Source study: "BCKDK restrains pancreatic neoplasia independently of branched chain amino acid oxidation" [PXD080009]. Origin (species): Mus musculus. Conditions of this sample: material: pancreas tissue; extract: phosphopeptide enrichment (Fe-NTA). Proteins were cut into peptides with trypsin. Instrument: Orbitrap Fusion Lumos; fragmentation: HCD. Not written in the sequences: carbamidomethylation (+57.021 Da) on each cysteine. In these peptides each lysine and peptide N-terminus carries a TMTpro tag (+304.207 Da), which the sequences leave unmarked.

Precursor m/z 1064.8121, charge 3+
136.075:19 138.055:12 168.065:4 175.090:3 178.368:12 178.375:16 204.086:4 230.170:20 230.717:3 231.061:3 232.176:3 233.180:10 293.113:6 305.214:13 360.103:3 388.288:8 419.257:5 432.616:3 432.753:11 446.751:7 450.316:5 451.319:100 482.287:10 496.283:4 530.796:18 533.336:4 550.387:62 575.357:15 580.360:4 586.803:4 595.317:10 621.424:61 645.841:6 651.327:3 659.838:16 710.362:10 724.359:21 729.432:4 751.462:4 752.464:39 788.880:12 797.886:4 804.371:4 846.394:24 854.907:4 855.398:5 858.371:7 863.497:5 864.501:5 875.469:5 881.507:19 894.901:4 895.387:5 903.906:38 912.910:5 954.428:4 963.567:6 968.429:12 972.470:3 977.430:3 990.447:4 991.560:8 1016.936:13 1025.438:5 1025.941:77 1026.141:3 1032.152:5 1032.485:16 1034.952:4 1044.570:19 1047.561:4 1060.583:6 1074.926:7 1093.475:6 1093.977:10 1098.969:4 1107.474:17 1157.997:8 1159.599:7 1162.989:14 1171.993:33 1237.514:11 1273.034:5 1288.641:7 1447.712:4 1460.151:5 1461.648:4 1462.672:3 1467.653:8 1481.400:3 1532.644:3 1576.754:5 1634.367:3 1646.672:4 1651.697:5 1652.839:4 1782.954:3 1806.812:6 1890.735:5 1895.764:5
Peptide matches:
1. NRPGYVS(ph)EEEEDDEDYEMAVK | firm, 99%
Mods: phosphorylation on S7
Monoisotopic mass: 3191.4139 Da
Error: +0.2 ppm
Explained intensity: 70%
Organism: Mus musculus
Observed mass: 3191.414 Da
Residues the ladder does not order: P3-G4, S7-D12
Peak identities:
136.075,Y immonium
231.061,DD internal
293.113,YE internal
305.214,tag ion
360.103,EDD internal
419.257,b1
446.751,b5++
451.319,y1
496.283,b6++
530.796,b7-H3PO4++
550.387,y2
575.357,b2
595.317,b8-H3PO4++
621.424,y3
659.838,b9-H3PO4++
724.359,b10-H3PO4++
729.432,b4
752.464,y4
788.880,b11-H3PO4++
846.394,b12-H3PO4++
863.497,y5-H2O
864.501,y5-H2O M+1
875.469,b5-NH3
881.507,y5
895.387,b12++
903.906,b13-H3PO4++
963.567,a6
968.429,b14-H3PO4++
991.560,b6
1025.941,b15-H3PO4++
1032.152,prec-H3PO4+++
1032.485,prec-H3PO4+++ M+1
1044.570,y6
1060.583,b7-H3PO4
1074.926,b15++
1107.474,b16-H3PO4++
1159.599,y7
1171.993,b17-H3PO4++
1237.514,b18-H3PO4++
1273.034,b19-H3PO4++
1288.641,y8
1447.712,b10-H3PO4
1576.754,b11-H3PO4
1806.812,b13-H3PO4